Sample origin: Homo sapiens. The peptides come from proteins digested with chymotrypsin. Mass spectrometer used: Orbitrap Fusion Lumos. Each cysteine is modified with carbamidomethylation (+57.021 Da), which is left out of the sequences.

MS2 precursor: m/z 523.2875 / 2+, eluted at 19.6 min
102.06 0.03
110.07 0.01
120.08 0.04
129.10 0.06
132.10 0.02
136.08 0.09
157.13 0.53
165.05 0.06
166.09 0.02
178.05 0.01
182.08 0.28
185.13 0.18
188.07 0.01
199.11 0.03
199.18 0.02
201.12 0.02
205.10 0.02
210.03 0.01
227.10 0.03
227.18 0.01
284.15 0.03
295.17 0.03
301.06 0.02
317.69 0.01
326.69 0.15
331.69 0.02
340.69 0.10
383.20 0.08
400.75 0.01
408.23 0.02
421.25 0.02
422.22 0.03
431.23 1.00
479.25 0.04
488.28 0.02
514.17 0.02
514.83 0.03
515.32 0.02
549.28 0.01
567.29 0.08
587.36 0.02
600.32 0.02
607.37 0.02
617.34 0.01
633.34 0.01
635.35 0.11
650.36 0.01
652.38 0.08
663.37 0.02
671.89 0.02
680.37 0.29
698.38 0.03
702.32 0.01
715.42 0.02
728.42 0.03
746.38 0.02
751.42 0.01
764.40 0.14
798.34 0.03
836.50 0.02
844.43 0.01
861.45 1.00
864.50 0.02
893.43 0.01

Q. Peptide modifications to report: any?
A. No, none.

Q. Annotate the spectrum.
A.
- y(1), 182.08
- y(2), 295.17
- y(4), 479.25
- y(5), 635.35
- y(6), 764.40
- y(7), 861.45
- y(7)^2, 431.23
- b(2), 185.13
- b(8), 864.50
- y(5)-H2O, 617.34
- y(6)-H2O, 746.38
- y(7)-H2O^2, 422.22
- a(2), 157.13
- a(8), 836.50
- int PE-CO, 199.11
- int SL, 201.12
- int PE, 227.10
- int PER, 383.20
- int PERPS, 567.29
- int PERPSL, 680.37
- imm(E), 102.06
- imm(Y), 136.08

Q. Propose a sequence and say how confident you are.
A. ALPERPSLY
P(correct): 99%
Other candidates: none

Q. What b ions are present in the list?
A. b2 and b8.

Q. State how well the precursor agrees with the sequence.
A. Computed m/z 523.2875, giving 0.0 ppm error.

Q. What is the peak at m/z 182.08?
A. The peak at m/z 182.08 is assigned to y(1), which represents the last residue (Y), charge 1+.

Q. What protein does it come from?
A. Prostate-specific antigen (KLK3, P07288), residues 235 to 243.